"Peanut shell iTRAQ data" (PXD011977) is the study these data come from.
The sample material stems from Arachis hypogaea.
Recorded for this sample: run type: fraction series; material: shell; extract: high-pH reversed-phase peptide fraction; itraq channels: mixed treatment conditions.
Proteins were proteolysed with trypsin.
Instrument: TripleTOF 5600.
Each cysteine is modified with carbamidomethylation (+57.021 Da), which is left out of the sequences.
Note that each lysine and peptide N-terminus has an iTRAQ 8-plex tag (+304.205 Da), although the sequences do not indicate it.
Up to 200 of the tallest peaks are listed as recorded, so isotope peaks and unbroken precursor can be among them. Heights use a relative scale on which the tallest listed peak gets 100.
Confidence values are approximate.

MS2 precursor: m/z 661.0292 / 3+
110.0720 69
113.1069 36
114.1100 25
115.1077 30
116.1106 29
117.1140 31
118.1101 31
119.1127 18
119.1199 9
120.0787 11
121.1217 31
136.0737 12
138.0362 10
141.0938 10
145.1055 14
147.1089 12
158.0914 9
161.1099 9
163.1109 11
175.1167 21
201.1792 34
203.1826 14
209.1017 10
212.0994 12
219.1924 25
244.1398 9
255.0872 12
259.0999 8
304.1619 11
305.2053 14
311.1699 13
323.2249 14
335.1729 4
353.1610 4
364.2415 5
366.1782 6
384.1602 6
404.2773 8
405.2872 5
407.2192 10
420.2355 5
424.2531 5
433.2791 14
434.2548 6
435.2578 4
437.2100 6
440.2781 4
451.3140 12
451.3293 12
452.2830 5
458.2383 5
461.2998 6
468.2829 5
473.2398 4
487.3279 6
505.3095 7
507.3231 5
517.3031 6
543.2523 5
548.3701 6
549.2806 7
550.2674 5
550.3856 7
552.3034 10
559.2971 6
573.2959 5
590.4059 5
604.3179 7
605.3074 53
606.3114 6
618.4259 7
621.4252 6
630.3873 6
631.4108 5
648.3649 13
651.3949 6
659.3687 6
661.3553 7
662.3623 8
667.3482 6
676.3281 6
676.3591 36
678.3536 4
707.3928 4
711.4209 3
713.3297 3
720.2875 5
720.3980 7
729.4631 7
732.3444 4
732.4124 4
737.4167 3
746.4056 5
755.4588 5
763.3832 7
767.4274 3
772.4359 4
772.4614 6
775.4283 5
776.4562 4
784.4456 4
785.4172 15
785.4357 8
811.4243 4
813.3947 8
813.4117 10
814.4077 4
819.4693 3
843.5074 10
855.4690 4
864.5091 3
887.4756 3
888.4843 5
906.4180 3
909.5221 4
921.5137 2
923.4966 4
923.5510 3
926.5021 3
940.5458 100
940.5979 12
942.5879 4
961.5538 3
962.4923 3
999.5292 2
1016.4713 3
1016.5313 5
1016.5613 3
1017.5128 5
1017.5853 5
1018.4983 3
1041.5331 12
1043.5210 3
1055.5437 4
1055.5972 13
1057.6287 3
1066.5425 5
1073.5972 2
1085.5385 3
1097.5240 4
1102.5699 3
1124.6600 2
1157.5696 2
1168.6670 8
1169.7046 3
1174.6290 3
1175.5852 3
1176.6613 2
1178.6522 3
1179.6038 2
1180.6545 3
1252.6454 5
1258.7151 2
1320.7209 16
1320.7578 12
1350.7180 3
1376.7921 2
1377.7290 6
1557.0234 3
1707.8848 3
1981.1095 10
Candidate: QGDAHIDPNVLQLTR
Confidence in the match: 99%
Modifications: only the fixed ones
Chemical formula: C78[13C]7H141N26[15N]O27
Calculated mass: 1980.0695 Da
Matched intensity: 43%
Bonds covered: 12 of 14
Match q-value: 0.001
Precursor neutral mass: 1980.066 Da
Ions assigned:
110.0720 imm. H
113.1069 tag reporter
114.1100 tag reporter
115.1077 tag reporter
116.1106 tag reporter
117.1140 tag reporter
118.1101 tag reporter
119.1127 tag reporter
119.1199 tag reporter
121.1217 tag reporter
158.0914 y1-NH3+
175.1167 y1+
311.1699 internal PNV
366.1782 internal HID
407.2192 b5++
433.2791 b1+
517.3031 y4+
630.3873 y5+
648.3649 a4+
667.3482 b10-H2O++
676.3591 b4+
729.4631 y6+
746.4056 y13++
813.4117 b5+
814.4077 b5+ iso1
843.5074 y7+
923.5510 y8-NH3+
926.5021 b6+
940.5458 y8+
1041.5331 b7+
1055.5972 y9+
1168.6670 y10+
1252.6454 b9+
1376.7921 y12+